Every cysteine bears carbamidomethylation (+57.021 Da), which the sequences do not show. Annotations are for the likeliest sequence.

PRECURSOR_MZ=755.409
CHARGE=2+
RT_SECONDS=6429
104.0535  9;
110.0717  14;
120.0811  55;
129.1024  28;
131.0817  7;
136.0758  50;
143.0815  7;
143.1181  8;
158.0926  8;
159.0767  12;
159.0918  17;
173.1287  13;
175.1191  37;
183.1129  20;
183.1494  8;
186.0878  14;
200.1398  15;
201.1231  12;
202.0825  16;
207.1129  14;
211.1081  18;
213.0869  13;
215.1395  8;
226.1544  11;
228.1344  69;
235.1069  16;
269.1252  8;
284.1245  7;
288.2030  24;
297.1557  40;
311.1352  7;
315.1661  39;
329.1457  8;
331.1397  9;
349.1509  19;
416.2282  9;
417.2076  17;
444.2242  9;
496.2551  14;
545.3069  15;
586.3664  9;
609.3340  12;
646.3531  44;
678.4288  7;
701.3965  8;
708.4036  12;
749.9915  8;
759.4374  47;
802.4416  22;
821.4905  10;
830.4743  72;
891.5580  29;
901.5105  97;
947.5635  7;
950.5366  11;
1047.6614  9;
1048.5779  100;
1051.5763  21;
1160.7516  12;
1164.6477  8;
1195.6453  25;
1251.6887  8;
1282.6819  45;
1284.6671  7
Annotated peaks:
F immonium	120.08
int. AA	143.08
y1-NH3	158.09
y1	175.12
a2	200.14
int. NS	202.08
int. SF-CO	207.11
b2-NH3	211.11
int. LT	215.14
b2	228.13
int. SF	235.11
y2	288.20
b3-H2O	297.16
b3	315.17
int. NSF-H2O	331.14
int. NSF	349.15
b4-H2O	444.22
y4	545.31
y5	646.35
y6	759.44
y7	830.47
y8	901.51
y9	1048.58
y10	1195.65
y11	1282.68
Best hit: INSFFAALTQELR
Posterior probability: 0.99
PTMs: none; Calculated monoisotopic mass: 1508.7987 Da; Matched intensity: 63%; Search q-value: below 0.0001; Protein match: non-specific serine/threonine protein kinase (MXAN_0709, Q1DEE6)

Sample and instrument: organism=Myxococcus xanthus DK 1622. Recorded for this sample: strain: DK1622 derivative. The digesting enzyme was trypsin. Measured on Q Exactive.